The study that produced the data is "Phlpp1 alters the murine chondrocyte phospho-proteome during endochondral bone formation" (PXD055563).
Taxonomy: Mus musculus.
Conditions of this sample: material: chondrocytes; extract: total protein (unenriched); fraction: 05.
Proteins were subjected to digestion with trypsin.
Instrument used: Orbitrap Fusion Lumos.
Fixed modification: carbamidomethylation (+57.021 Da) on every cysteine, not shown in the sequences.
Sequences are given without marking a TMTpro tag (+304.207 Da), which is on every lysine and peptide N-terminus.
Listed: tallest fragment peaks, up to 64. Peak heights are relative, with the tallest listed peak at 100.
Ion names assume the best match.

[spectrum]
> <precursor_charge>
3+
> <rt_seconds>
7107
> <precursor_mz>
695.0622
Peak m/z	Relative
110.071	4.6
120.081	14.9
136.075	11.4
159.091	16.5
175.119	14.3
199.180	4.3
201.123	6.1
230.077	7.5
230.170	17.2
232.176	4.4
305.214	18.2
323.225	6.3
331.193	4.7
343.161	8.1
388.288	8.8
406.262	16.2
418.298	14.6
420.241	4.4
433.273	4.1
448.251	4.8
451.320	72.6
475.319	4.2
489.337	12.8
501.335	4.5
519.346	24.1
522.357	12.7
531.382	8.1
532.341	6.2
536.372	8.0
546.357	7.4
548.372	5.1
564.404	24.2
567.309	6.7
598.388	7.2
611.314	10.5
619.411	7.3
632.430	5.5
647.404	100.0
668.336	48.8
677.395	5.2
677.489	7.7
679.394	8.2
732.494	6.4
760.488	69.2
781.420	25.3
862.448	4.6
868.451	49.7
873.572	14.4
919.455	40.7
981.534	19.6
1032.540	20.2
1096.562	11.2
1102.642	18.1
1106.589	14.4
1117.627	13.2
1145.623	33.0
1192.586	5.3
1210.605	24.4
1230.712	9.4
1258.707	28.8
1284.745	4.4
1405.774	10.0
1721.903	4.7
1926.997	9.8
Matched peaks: b3 at 647.404; b4 at 760.488; y8 at 868.451; y6 at 668.336; y7 at 781.420; y11 at 1210.605; b2 at 519.346; y9 at 981.534; tag ion at 305.214; b7 at 1102.642; b1 at 406.262; b5 at 873.572; y1 at 175.119; imm Y at 136.075; y10 at 1096.562; y5 at 611.314; int(LND) at 343.161; int(ND) at 230.077; a3 at 619.411; a4 at 732.494; int(LS) at 201.123; y11-H2O at 1192.586; y4 at 448.251; b2-H2O at 501.335; b9-H2O at 1284.745
Leading candidate: TLQLLNDLSIGYSSVR (99%)
PTMs: only the fixed ones
Calculated monoisotopic mass: 2082.1646 Da
Protein match: Exportin-7 (Xpo7, Q9EPK7)
Taxon: Mus musculus
Neutral mass: 2082.165 Da
Stretches of unproven order: S13-V15
Likely co-fragmented peptide: RDNNDLLLFILK (3+), giving y1 at 451.320; y2 at 564.404; y3 at 677.489; b5 at 919.455; b6 at 1032.540; b7 at 1145.623; b8 at 1258.707; b9 at 1405.774